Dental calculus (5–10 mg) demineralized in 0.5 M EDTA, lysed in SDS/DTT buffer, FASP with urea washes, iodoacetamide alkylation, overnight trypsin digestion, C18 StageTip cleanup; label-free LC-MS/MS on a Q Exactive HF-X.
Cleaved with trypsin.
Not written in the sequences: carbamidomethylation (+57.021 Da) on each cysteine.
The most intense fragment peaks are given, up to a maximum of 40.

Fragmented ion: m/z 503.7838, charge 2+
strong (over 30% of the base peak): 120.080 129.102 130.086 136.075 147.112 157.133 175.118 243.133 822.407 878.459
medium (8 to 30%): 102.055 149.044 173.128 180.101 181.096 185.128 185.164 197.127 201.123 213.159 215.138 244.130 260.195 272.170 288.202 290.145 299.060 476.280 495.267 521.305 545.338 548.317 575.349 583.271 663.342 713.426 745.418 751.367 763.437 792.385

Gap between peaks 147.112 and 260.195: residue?
That is a gap of 113.083, so it matches leucine or isoleucine (L/I) (residue mass 113.084).

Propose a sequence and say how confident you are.
  KDLENFLK, 99%

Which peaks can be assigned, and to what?
102.055 is immonium E, 120.080 is immonium F, 129.102 is y1-H2O, 130.086 is y1-NH3, 147.112 is y1, 244.130 is b2, 260.195 is y2, 495.267 is precursor-NH3(2+), 521.305 is y4, 583.271 is b5-NH3, 745.418 is y6-H2O, 763.437 is y6, 878.459 is y7

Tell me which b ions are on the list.
b2.

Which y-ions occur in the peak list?
y1, y2, y4, y6 and y7.

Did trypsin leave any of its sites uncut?
1; cleavage was missed after K1.

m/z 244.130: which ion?
The m/z 244.130 peak is b2, meaning the first 2 residues (KD), charge 1+.